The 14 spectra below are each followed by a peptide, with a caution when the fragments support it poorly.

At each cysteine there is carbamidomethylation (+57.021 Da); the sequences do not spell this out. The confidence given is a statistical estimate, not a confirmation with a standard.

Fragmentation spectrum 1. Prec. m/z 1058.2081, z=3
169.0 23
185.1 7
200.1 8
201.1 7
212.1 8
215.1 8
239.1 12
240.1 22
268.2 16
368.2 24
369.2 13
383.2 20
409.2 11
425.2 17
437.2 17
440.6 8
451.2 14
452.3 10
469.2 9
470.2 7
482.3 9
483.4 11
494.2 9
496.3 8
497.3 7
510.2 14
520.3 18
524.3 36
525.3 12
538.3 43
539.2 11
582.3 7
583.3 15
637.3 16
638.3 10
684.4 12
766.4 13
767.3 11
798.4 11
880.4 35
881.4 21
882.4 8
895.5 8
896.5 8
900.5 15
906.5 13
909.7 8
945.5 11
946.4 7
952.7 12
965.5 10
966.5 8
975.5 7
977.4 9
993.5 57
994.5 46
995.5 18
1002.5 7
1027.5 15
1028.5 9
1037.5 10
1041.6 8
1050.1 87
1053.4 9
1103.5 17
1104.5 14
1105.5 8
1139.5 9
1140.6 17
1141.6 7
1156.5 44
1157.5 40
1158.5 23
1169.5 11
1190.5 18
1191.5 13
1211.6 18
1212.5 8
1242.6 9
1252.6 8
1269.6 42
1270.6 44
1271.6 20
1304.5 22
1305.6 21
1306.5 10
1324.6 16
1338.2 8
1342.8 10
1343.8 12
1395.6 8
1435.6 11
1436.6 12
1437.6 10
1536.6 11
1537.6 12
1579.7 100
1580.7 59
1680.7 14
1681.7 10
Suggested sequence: VSTHVIENIYLPAAQTMNSGTFNTTVDIK[+8.0142]
Estimated confidence: 99%
Peak assignments:
169.0,b2-18
268.2,y2
383.2,y3
425.2,b4
440.6,b8^2
482.3,y4
524.3,b5
525.3,b5 iso1
583.3,y5
637.3,b6
684.4,y6
766.4,b7
798.4,y7
880.4,b8
881.4,b8 iso1
945.5,y8
946.4,y8 iso1
952.7,y18^2
965.5,a9
975.5,b9-18
993.5,b9
1103.5,y10
1104.5,y10 iso1
1139.5,b10-17
1156.5,b10
1157.5,b10 iso1
1190.5,y11
1191.5,y11 iso1
1252.6,b11-17
1269.6,b11
1304.5,y12
1305.6,y12 iso1
1395.6,b26^2
1435.6,y13
1436.6,y13 iso1
1536.6,y14
1537.6,y28^2

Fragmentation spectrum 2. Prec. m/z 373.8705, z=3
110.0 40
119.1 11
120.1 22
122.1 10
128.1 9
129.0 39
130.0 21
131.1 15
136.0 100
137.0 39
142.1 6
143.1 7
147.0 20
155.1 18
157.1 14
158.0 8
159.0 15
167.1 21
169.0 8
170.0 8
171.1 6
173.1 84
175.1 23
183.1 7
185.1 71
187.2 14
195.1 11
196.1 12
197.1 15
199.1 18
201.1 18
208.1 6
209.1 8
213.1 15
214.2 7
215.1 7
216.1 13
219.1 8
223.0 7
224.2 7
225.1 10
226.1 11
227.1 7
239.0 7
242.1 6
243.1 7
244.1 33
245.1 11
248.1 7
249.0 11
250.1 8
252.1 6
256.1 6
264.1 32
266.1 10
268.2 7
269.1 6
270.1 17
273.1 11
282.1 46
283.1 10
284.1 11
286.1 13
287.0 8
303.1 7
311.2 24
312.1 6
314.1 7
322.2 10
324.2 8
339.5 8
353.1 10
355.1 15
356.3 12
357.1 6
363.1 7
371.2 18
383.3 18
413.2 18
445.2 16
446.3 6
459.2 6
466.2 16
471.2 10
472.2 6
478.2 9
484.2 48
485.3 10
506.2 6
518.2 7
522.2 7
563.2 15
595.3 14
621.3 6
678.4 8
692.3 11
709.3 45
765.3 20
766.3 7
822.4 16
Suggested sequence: LQLSGHAMPR[+10.0083]
Estimated confidence: 99%
Peak assignments:
110.0,Imm-H
167.1,y1-18
185.1,y1
225.1,b2-17
242.1,b2
264.1,y2-18
282.1,y2
311.2,y5^2
355.1,b3
383.3,y7^2
413.2,y3
466.2,y4-18
484.2,y4
485.3,y4 iso1
621.3,y5
678.4,y6
765.3,y7
766.3,y7 iso1

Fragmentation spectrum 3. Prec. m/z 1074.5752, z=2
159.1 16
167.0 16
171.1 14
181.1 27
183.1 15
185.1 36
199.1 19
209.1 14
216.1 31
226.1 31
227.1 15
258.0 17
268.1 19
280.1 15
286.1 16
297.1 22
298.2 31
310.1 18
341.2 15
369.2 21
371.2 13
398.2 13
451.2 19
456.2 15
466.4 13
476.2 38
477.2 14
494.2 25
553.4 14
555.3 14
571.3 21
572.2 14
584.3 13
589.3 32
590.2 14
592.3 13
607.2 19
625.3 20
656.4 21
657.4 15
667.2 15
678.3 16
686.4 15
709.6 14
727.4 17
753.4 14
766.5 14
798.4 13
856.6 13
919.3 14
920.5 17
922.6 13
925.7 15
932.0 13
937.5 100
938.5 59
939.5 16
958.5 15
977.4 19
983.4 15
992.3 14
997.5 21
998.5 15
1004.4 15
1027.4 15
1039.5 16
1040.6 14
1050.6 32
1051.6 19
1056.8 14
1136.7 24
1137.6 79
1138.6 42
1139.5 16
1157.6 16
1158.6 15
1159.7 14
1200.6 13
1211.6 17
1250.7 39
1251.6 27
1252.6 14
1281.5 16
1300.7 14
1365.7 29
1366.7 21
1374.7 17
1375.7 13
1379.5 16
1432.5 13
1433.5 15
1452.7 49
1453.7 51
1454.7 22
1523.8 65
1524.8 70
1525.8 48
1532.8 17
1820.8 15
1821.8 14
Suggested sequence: EPTPSIASDISLPIATQELR[+10.0083]
Estimated confidence: 99%
Peak assignments:
167.0,y1-18
185.1,y1
199.1,a2
209.1,b2-18
227.1,b2
280.1,y2-18
298.2,y2
310.1,b3-18
494.2,b5-18
555.3,y4
607.2,b6-18
625.3,b6
656.4,y5
678.3,b7-18
727.4,y6
920.5,y8-17
937.5,y8
938.5,y8 iso1
983.4,a10
1050.6,y9
1051.6,y9 iso1
1137.6,y10
1138.6,y10 iso1
1211.6,b12
1250.7,y11
1251.6,y11 iso1
1365.7,y12
1366.7,y12 iso1
1452.7,y13
1453.7,y13 iso1
1523.8,y14
1524.8,y14 iso1

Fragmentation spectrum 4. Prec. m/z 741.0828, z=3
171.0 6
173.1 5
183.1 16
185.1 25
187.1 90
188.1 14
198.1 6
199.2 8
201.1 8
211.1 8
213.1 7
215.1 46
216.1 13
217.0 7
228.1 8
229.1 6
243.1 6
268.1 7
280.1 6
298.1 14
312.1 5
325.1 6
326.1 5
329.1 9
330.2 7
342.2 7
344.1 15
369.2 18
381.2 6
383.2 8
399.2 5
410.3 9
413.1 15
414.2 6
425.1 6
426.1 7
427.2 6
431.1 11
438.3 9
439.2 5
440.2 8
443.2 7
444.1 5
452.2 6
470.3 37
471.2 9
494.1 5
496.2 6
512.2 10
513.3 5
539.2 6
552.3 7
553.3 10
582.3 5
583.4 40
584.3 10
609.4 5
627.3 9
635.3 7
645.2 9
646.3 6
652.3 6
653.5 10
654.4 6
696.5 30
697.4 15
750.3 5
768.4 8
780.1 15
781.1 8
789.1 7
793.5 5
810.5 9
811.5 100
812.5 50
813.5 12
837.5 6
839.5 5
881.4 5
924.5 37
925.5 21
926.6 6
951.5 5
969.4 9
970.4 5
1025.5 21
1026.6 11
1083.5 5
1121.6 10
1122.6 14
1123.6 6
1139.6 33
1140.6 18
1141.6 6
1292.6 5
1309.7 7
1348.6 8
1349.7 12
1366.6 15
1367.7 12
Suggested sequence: TLESVDPLGGLNTIDILTAIR[+10.0083]
Estimated confidence: 99%
Peak assignments:
185.1,y1
187.1,a2
215.1,b2
298.1,y2
344.1,b3
369.2,y3
413.1,b4-18
414.2,b4-18 iso1
431.1,b4
452.2,y4-18
470.3,y4
471.2,y4 iso1
512.2,b5-18
583.4,y5
584.3,y5 iso1
627.3,y11^2 or b6-18
645.2,b6
696.5,y6
697.4,y6 iso1
780.1,y15-18^2
789.1,y15^2
793.5,y7-18
811.5,y7
812.5,y7 iso1
924.5,y8
925.5,y8 iso1
969.4,b10
970.4,b10 iso1
1025.5,y9
1026.6,y9 iso1
1121.6,y10-18
1122.6,y10-17
1123.6,y10-17 iso1
1139.6,y10
1140.6,y10 iso1
1309.7,y12
1366.6,y13
1367.7,y13 iso1

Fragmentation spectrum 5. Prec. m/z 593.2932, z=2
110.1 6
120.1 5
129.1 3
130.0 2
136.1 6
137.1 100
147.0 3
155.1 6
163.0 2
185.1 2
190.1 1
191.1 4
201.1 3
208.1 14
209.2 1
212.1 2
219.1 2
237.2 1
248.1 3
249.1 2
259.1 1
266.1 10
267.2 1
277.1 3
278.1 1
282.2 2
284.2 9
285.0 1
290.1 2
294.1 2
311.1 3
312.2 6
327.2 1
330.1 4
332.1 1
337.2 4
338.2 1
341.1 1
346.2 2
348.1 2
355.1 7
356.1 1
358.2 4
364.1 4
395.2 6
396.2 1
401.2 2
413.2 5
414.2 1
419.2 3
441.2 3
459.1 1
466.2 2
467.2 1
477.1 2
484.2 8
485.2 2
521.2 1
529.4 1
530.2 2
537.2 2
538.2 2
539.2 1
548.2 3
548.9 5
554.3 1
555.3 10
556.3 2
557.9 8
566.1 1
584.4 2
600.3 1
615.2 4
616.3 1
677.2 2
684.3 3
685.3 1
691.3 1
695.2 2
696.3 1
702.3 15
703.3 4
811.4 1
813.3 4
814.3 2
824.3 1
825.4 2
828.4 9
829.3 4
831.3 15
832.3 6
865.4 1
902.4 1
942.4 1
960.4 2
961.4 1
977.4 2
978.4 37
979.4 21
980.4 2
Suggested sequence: AK[+8.0142]FESMAEEK[+8.0142]
Estimated confidence: 99%
Peak assignments:
120.1,Imm-F
137.1,y1-18
155.1,y1
191.1,b2-17
208.1,b2
266.1,y2-18
284.2,y2
337.2,b3-18
355.1,b3
356.1,b3 iso1
395.2,y3-18
413.2,y3
414.2,y3 iso1
484.2,y4 or b4
557.9,y9^2
615.2,y5
616.3,y5 iso1
702.3,y6 or b6
813.3,y7-18
831.3,y7
832.3,y7 iso1
960.4,y8-18
978.4,y8
979.4,y8 iso1

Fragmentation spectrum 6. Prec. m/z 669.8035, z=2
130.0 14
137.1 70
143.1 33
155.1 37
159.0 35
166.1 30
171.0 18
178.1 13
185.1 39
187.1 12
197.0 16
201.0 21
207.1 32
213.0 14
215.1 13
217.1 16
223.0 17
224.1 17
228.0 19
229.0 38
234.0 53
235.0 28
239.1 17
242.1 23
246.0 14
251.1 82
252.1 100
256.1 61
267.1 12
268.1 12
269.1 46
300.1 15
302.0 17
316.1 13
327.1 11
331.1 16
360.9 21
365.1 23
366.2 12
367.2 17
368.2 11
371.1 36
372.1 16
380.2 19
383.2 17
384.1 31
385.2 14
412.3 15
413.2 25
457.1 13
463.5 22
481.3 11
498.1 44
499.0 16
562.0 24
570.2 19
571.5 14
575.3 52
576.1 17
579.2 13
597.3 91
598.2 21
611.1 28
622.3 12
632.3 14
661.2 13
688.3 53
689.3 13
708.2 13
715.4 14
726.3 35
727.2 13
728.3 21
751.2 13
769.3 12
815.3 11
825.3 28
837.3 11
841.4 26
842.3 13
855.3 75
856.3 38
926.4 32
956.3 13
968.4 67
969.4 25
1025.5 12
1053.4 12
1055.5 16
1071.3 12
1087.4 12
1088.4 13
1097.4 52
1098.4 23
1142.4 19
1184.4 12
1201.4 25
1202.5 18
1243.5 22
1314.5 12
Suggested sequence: HNMDIGTWDNK[+8.0142]
Estimated confidence: 99%
Peak assignments:
137.1,y1-18
155.1,y1
159.0,Imm-W
224.1,a2
234.0,b2-18
251.1,y2-18
252.1,b2
269.1,y2
365.1,b3-18
367.2,y3-17
383.2,b3
384.1,y3
498.1,b4
499.0,b4 iso1
570.2,y4
728.3,y6
769.3,b7
841.4,y7
842.3,y7 iso1
956.3,y8
1053.4,b9-17
1087.4,y9
1184.4,b10
1201.4,y10
1202.5,y10 iso1

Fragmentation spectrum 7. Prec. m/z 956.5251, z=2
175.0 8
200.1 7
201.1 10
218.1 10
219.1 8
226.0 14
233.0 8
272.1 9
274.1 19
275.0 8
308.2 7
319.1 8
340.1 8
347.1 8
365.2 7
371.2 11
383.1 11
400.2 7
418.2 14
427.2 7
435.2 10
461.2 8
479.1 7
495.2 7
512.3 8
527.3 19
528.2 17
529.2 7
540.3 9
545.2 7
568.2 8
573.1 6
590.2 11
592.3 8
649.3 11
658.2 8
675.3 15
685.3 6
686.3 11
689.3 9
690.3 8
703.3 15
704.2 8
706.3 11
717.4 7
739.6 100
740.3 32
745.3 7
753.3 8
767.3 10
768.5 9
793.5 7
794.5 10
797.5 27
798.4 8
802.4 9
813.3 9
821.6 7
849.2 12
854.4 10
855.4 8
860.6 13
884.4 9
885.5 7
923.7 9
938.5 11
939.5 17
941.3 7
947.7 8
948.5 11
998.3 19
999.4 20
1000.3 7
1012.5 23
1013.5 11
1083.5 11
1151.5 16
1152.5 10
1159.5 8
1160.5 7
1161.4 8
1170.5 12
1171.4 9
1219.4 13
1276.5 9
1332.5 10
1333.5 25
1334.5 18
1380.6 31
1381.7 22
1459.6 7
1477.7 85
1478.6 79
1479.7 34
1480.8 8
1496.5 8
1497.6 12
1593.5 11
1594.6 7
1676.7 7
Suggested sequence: K[+8.0142]VAQPPLSAQATGSGQPTR[+10.0083]
Estimated confidence: 99%
Peak assignments:
218.1,b2-18
365.2,y3-18
383.1,y3
418.2,b4-17
435.2,b4
568.2,y5
739.6,y15^2
813.3,y8
884.4,y9
947.7,p-18^2
1012.5,y10
1013.5,y10 iso1
1083.5,y11
1170.5,y12
1171.4,y12 iso1
1380.6,y14
1381.7,y14 iso1
1459.6,y15-18
1477.7,y15
1478.6,y15 iso1
1676.7,y17

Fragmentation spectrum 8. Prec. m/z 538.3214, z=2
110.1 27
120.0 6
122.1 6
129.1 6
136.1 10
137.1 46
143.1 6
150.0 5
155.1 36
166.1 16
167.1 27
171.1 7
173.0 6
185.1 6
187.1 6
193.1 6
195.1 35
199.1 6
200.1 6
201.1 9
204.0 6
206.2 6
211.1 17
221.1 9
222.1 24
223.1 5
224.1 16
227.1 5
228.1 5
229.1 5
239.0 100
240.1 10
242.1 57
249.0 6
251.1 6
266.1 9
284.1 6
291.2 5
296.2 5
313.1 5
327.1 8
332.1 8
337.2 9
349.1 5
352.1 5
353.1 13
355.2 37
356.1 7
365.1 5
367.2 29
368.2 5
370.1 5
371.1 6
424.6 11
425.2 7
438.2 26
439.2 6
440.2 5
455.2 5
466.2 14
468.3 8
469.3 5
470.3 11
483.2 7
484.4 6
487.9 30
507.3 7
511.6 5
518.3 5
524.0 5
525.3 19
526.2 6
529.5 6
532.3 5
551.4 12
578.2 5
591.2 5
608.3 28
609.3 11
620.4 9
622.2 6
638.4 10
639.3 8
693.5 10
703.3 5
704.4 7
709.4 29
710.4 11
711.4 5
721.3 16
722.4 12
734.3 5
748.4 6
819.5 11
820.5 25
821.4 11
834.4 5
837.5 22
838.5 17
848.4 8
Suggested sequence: THQALGILSK[+8.0142]
Estimated confidence: 99%
Peak assignments:
110.1,Imm-H
137.1,y1-18
155.1,y1
211.1,a2
221.1,b2-18
224.1,y2-18
239.0,b2
242.1,y2
337.2,y3-18
349.1,b3-18
355.2,y3
356.1,y3 iso1
367.2,b3
368.2,b3 iso1
438.2,b4
439.2,b4 iso1
468.3,y4
487.9,y9^2
507.3,y5-18
525.3,y5
526.2,y5 iso1
551.4,b5
591.2,b6-17
608.3,b6
609.3,b6 iso1
620.4,y6-18
638.4,y6
703.3,b7-18
704.4,b7-17
709.4,y7
710.4,y7 iso1
721.3,b7
819.5,y8-18
820.5,y8-17
821.4,y8-17 iso1
834.4,b8
837.5,y8

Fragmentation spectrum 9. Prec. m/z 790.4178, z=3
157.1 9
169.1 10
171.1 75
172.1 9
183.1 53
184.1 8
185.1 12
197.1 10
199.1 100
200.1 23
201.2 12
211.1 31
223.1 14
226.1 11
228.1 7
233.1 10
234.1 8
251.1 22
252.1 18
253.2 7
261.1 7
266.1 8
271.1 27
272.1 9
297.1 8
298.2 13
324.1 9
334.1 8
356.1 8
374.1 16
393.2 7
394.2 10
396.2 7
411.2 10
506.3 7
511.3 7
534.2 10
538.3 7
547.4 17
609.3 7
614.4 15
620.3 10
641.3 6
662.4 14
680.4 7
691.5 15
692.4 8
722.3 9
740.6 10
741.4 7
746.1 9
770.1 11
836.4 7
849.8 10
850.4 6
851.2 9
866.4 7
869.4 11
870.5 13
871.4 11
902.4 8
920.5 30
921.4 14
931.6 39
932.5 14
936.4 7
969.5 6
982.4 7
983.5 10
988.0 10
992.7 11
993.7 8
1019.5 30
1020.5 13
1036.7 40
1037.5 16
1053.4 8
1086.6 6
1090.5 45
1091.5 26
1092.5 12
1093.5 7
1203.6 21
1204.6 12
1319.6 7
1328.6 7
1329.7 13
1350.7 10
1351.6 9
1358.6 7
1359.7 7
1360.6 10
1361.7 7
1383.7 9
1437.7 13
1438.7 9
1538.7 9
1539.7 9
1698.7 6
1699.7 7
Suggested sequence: VVVPIYCTSFLAVEEDK[+8.0142]QQK[+8.0142]
Estimated confidence: 99%
Peak assignments:
171.1,a2
199.1,b2
266.1,y2-17
298.2,b3
393.2,y3-18
394.2,y3-17
411.2,y3
547.4,y4
662.4,y5
691.5,y17^3
770.1,y13^2
849.8,y14^2
902.4,y7-18
920.5,y7
921.4,y7 iso1
931.6,y15^2
988.0,y16^2
1019.5,y8 or b9
1036.7,y17^2
1090.5,y9
1091.5,y9 iso1
1203.6,y10
1204.6,y10 iso1
1350.7,y11 or b12
1437.7,y12
1438.7,y12 iso1
1538.7,y13
1539.7,y13 iso1
1698.7,y14
1699.7,y14 iso1

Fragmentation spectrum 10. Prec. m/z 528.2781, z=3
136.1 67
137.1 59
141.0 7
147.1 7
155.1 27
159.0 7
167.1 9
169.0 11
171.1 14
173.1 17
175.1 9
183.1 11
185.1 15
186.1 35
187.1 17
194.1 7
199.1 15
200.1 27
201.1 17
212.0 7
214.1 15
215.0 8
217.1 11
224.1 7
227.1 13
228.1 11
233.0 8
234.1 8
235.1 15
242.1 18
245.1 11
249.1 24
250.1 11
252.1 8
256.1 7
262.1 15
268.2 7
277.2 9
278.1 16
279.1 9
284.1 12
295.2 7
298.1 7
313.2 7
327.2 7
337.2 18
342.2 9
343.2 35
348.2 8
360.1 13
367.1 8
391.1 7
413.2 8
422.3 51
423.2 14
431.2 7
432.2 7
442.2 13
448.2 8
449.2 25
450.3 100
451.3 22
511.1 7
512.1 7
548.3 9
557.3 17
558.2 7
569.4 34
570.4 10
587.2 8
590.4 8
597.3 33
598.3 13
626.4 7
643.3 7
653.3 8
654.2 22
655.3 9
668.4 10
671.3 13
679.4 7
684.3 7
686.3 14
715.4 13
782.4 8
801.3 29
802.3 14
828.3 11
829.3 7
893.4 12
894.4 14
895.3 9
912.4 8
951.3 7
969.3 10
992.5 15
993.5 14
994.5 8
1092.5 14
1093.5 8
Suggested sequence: R[+10.0083]IGIFGQDEDVTSK[+8.0142]
Estimated confidence: 99%
Peak assignments:
155.1,y1
224.1,y2-18
242.1,y2
252.1,a2
337.2,b3
343.2,y3
422.3,a4
432.2,b4-18
442.2,y4
449.2,b8^2
450.3,b4
451.3,b4 iso1
557.3,y5
569.4,a5
597.3,b5
598.3,b5 iso1
626.4,a6
643.3,y12-18^2
654.2,b6
655.3,b6 iso1
671.3,b12^2
686.3,y6
782.4,b7
801.3,y7
802.3,y7 iso1
912.4,y8-17
969.3,y9-17

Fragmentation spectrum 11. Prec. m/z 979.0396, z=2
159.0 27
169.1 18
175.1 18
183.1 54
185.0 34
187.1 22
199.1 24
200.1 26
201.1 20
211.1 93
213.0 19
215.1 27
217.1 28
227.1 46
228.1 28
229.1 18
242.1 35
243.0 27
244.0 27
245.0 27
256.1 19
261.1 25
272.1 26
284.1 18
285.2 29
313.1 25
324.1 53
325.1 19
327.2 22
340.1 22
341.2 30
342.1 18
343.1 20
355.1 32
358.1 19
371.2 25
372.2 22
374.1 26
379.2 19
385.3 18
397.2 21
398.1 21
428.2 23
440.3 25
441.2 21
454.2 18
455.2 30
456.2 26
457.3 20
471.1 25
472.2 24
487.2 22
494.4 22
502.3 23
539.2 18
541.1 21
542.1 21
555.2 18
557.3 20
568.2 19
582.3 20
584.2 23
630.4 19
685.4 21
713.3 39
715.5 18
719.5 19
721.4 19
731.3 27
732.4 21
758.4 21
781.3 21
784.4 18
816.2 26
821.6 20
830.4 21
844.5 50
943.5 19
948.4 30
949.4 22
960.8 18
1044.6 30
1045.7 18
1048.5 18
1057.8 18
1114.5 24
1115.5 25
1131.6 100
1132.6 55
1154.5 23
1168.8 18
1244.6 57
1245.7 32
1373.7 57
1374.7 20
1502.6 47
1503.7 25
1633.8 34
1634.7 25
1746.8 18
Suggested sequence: PLLMEEISTVLQYVVGR[+10.0083]
Estimated confidence: 99%
Peak assignments:
183.1,a2
185.0,y1
211.1,b2
242.1,y2
324.1,b3
341.2,y3
440.3,y4
455.2,b4
584.2,b5
685.4,a6
713.3,b6
731.3,y6
844.5,y7
943.5,y8
1044.6,y9
1045.7,y9 iso1
1114.5,y10-17
1131.6,y10
1132.6,y10 iso1
1244.6,y11
1245.7,y11 iso1
1373.7,y12
1374.7,y12 iso1
1502.6,y13
1503.7,y13 iso1
1633.8,y14
1634.7,y14 iso1
1746.8,y15

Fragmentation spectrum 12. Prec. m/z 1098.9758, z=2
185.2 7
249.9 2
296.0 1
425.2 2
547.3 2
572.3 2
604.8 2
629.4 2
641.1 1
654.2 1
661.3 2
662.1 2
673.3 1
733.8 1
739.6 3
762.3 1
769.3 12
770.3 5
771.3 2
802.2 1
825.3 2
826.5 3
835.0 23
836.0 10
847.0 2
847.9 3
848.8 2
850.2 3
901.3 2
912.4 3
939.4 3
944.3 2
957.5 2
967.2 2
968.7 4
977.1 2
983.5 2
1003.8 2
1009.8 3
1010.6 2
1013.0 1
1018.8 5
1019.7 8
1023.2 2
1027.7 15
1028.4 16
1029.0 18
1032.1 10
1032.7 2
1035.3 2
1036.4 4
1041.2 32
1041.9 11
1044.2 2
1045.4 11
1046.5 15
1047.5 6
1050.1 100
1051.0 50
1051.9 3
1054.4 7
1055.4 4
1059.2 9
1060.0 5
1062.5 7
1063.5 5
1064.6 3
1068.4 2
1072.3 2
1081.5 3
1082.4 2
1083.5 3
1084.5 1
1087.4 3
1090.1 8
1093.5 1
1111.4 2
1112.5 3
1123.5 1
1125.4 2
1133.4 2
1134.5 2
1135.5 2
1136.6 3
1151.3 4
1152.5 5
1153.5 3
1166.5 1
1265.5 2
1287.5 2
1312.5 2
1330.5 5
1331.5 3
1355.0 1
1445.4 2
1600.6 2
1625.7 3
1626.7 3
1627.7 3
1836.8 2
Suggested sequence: R[+10.0083]EEQTDTSDGES[+79.9663]VTHHIR[+10.0083]
Estimated confidence: 65%
Next best: R[+10.0083]EEQTDTS[+79.9663]DGESVTHHIR[+10.0083] [15%]; R[+10.0083]EEQTDT[+79.9663]SDGESVTHHIR[+10.0083] [10%]; R[+10.0083]EEQTDTSDGESVT[+79.9663]HHIR[+10.0083] [5%]
Peak assignments for the first candidate:
185.2,y1
425.2,b3
572.3,y4
769.3,b6
770.3,b6 iso1
901.3,b16-98^2
967.2,y17-98^2
1027.7,y9-98
1050.1,p-98^2
1054.4,b9-18
1068.4,y8
1090.1,p-18^2
1111.4,b10-18
1112.5,b10-17
1330.5,y12-98
1331.5,y12-98 iso1
1625.7,b14
1627.7,y14-17

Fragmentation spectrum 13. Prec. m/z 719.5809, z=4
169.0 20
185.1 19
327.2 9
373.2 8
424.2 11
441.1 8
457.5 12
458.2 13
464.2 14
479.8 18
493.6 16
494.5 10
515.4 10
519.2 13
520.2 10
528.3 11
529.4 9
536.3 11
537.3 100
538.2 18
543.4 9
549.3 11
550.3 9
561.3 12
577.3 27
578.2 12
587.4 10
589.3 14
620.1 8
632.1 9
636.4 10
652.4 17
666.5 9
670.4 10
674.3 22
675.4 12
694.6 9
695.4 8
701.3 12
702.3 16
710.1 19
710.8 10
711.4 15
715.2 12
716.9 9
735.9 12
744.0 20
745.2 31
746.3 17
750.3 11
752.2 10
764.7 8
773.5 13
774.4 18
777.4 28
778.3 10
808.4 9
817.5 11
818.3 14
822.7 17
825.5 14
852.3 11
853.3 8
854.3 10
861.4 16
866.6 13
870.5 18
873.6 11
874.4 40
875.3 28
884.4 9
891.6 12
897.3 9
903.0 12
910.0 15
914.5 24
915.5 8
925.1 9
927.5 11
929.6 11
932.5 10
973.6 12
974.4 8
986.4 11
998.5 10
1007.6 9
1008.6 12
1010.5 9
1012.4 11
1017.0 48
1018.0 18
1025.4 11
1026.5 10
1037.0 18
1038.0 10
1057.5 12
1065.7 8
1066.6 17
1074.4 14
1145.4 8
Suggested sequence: APPQTHLPSGASSGTGSASATHGGGS[+79.9663]PPGTR[+10.0083]
Estimated confidence: 98%
Peak assignments:
169.0,b2
185.1,y1
373.2,b7^2
519.2,y5-18
537.3,y5
538.2,y5 iso1
744.0,y16^2
745.2,b7 or y17-98^2
777.4,y9-98
778.3,y9-98 iso1
818.3,y8
866.6,y19^2
875.3,y9
910.0,y20^2
932.5,b21^2
986.4,b10
1012.4,y10
1017.0,y24-98^2
1057.5,b11

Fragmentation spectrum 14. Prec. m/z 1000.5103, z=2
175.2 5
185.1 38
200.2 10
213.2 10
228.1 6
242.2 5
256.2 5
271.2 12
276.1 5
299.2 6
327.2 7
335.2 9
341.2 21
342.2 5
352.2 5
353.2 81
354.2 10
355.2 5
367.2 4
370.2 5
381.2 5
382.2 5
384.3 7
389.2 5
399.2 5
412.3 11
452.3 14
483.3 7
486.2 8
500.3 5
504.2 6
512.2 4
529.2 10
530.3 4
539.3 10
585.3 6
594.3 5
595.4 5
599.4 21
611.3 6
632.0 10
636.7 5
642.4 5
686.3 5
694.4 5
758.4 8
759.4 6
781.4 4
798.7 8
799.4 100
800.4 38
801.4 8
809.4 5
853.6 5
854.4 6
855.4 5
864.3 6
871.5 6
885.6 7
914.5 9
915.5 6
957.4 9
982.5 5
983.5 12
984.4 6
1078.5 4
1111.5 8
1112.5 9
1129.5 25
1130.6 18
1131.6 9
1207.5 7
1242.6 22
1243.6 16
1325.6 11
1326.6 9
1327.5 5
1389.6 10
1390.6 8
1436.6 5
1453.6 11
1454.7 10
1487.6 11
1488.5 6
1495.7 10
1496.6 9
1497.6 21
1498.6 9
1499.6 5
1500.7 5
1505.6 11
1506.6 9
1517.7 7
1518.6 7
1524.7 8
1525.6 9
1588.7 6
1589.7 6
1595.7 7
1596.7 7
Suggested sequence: LVQAAQM[+15.9949]LQSDPYSVPAR[+10.0083]
Estimated confidence: 99%
Peak assignments:
185.1,y1 or a2
213.2,b2
256.2,y2
335.2,y3-18
341.2,b3
353.2,y3
354.2,y3 iso1
384.3,a4
412.3,b4
452.3,y4
483.3,b5
539.3,y5
594.3,b6-17
611.3,b6
758.4,b7
781.4,y7-18
799.4,y7
800.4,y7 iso1
854.4,b8-17
871.5,b8
914.5,y8
915.5,y8 iso1
982.5,b9-17
983.5,y9-18
1111.5,y10-18
1112.5,y10-17
1129.5,y10
1130.6,y10 iso1
1242.6,y11
1243.6,y11 iso1
1389.6,y12
1390.6,y12 iso1
1517.7,y13
1518.6,y13 iso1
1588.7,y14
1589.7,y14 iso1

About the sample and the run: Sample from Homo sapiens. The measurements were made on Orbitrap Fusion. The fragment scans are low resolution (about ±0.5 m/z).